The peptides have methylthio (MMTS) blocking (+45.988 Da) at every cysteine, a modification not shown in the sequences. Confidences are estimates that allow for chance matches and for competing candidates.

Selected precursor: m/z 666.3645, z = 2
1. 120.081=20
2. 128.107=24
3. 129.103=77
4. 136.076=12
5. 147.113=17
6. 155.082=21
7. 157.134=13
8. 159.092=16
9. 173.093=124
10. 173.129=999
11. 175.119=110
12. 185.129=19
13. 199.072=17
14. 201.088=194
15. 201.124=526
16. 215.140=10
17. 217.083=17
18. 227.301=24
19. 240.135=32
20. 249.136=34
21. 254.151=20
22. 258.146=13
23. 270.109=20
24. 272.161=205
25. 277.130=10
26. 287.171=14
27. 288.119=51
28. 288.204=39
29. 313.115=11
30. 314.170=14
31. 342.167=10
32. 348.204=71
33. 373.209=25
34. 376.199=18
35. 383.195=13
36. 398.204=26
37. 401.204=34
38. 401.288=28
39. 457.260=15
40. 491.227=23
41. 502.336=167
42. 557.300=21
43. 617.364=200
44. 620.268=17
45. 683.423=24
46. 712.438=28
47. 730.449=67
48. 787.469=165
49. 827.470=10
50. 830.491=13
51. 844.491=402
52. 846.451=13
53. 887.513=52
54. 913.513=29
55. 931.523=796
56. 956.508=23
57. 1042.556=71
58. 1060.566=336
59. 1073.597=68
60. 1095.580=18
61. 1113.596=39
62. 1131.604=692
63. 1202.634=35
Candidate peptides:
#1 SIAESGGIDTLLR: 99%
Mods: none
Theoretical neutral mass: 1330.7092 Da
Precursor error: +3.9 ppm
Backbone bonds with an ion: 11 of 12
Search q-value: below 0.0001
Observed mass: 1330.714 Da
Fragment annotation: 175.12 -> y1, 288.20 -> y2, 401.29 -> y3, 502.34 -> y4, 617.36 -> y5, 730.45 -> y6, 787.47 -> y7, 844.49 -> y8, 931.52 -> y9, 1060.57 -> y10, 1131.60 -> y11, 201.12 -> b2, 272.16 -> b3, 401.20 -> b4, 712.44 -> y6-H2O, 827.47 -> y8-NH3, 913.51 -> y9-H2O, 457.26 -> y9-H2O^2, 1042.56 -> y10-H2O, 1113.60 -> y11-H2O, 557.30 -> y11-H2O^2, 254.15 -> b3-H2O, 383.20 -> b4-H2O, 173.13 -> a2, 373.21 -> a4, 157.13 -> int IA-CO, 173.09 -> int AE-CO, 185.13 -> int IA, 199.07 -> int ES-H2O, 201.09 -> int AE, 215.14 -> int TL, 217.08 -> int ES, 270.11 -> int AES-H2O, 288.12 -> int AES, 314.17 -> int IAE

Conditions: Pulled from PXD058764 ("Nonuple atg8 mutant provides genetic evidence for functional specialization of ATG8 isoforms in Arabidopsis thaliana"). Derived from Arabidopsis thaliana. Sample conditions: strain: Col-0; material: seedlings, 7-day-old; extract: streptavidin pull-down of biotinylated proteins, on-bead trypsin digest. The proteins underwent trypsin digestion. The peptide ions were fragmented by HCD; the mass spectrometer was Orbitrap Exploris 480.